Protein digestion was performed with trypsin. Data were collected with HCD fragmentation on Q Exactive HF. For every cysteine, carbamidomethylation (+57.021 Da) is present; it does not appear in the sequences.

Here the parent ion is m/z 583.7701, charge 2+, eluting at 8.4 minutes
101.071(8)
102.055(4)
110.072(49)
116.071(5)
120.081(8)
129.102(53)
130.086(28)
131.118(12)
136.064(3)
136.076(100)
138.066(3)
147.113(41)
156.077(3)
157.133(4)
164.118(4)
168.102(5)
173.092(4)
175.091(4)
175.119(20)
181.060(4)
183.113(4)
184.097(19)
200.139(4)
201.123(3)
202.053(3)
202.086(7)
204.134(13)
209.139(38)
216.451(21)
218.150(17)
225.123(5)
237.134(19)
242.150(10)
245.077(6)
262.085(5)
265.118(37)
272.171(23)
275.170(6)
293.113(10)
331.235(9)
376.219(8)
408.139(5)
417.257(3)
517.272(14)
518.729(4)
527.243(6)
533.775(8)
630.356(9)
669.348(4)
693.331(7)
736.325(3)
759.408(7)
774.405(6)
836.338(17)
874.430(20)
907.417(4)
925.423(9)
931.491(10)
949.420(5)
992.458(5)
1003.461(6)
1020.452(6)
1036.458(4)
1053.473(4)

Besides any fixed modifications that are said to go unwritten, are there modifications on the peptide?
Yes. To report: succinylation on K7.

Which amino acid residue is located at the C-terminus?
It is arginine (R).

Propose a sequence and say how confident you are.
YEDEINK(succ)R
Reliability: 99%

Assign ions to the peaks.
{"175.119": "y1+", "517.272": "y3+", "630.356": "y4+", "874.430": "y6+", "1003.461": "y7+", "293.113": "b2+", "408.139": "b3+", "265.118": "a2+", "102.055": "imm E", "136.076": "imm Y"}

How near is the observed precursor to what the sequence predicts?
Error in ppm: +0.4 (calculated m/z 583.7698).